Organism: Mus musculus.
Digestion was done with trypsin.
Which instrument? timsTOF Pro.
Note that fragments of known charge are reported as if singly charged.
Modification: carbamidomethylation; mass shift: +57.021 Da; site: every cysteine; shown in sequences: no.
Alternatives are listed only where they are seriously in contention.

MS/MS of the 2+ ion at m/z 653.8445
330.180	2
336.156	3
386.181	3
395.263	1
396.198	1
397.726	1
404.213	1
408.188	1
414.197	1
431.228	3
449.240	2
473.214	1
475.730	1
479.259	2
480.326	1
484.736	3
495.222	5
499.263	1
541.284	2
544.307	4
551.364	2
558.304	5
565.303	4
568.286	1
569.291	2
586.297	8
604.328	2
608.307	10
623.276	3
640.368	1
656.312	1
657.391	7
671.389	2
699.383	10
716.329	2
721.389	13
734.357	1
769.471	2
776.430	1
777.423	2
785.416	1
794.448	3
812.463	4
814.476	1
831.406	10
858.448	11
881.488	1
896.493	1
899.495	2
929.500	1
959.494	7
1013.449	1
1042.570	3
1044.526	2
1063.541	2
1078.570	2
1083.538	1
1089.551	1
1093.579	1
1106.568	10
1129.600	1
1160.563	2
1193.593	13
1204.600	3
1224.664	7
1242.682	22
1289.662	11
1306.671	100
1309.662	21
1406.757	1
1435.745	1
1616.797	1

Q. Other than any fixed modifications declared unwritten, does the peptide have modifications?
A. Yes, record oxidation on M10.

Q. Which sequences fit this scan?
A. ISFTHIISNM[Oxidation]K [99%]

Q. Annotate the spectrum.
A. 1306.671 is parent, 1193.593 is y10, 721.389 is y6, 858.448 is y7, 699.383 is b6, 608.307 is y5, 1106.568 is y9, 586.297 is b5, 959.494 is y8, 657.391 is y6-CH4SO, 558.304 is a5, 495.222 is y4, 544.307 is y5-CH4SO, 812.463 is b7, 794.448 is b7-H2O, 431.228 is b4-H2O, 1042.570 is y9-CH4SO, 336.156 is SFT internal, 386.181 is FTH internal, 899.495 is b8, 330.180 is b3-H2O, 1160.563 is b10, 449.240 is b4, 671.389 is a6, 881.488 is b8-H2O, 397.726 is b7-H2O++, 568.286 is b5-H2O, 1129.600 is y10-CH4SO, 408.188 is y3, 499.263 is FTHI internal, 473.214 is SFTH internal

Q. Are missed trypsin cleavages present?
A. None.

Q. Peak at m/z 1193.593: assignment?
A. It is y10 at m/z 1193.593: the last 10 residues (SFTHIISNMK), charge 1+.

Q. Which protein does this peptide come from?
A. Small ribosomal subunit protein mS31 (Mrps31, Q61733), residues 188 to 198.